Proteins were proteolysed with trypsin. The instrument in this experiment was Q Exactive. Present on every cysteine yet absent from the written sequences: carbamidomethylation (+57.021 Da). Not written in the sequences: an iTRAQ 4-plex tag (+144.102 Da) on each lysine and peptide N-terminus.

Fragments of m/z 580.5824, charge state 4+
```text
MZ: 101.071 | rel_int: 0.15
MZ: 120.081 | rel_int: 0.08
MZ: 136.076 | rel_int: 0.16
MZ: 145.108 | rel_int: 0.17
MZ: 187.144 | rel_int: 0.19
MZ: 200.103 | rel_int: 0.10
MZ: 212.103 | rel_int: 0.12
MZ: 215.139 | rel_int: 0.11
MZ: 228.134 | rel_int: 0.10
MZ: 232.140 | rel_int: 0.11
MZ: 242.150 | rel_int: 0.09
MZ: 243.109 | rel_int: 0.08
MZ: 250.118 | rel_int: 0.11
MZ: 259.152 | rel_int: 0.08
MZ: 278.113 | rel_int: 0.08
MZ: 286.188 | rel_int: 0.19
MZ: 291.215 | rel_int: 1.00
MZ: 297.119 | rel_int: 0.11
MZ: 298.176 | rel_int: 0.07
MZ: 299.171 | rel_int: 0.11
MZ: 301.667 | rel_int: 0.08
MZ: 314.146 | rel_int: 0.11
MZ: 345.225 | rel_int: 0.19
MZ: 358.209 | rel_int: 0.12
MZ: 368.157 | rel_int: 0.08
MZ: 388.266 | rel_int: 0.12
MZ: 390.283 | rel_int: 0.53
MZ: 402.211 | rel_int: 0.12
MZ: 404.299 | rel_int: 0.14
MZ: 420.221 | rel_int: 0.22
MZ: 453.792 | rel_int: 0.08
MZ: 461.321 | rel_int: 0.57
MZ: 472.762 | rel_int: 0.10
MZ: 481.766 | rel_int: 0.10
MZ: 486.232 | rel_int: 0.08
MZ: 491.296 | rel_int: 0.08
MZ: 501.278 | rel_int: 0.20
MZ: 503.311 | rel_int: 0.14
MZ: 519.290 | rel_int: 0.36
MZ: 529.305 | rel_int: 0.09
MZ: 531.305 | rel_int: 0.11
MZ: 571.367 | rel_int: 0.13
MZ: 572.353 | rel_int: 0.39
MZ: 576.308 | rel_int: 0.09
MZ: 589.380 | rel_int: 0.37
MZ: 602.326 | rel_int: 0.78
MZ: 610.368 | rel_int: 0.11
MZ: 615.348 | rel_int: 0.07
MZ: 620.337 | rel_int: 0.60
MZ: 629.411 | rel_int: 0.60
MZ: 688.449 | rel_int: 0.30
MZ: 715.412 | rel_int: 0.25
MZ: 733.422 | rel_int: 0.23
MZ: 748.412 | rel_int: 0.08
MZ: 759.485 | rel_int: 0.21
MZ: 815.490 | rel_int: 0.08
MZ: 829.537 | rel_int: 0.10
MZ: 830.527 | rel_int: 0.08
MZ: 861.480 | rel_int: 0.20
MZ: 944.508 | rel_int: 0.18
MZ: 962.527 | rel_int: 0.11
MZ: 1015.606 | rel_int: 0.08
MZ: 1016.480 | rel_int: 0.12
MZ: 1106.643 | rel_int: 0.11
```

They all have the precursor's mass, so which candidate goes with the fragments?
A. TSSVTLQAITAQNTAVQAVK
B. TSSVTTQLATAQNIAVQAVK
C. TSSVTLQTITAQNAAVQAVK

Choice C, TSSVTLQTITAQNAAVQAVK. Ion types: b and y; matched: 11 for A, 10 for B and 13 for C.

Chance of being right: 99%
Peak labels: 291.215: y1+; 390.283: y2+; 461.321: y3+; 589.380: y4+; 688.449: y5+; 759.485: y6+; 830.527: y7+; 420.221: b3+; 519.290: b4+; 620.337: b5+; 733.422: b6+; 861.480: b7+; 962.527: b8+; 571.367: y4-H2O+; 572.353: y4-NH3+; 402.211: b3-H2O+; 501.278: b4-H2O+; 602.326: b5-H2O+; 715.412: b6-H2O+; 491.296: a4+; 187.144: int. TL-CO; 200.103: int. AQ; 215.139: int. TL; 228.134: int. VQ; 242.150: int. LQ; 243.109: int. QN; 299.171: int. AVQ; 314.146: int. AQN; 101.071: imm(Q); 145.108: tag ion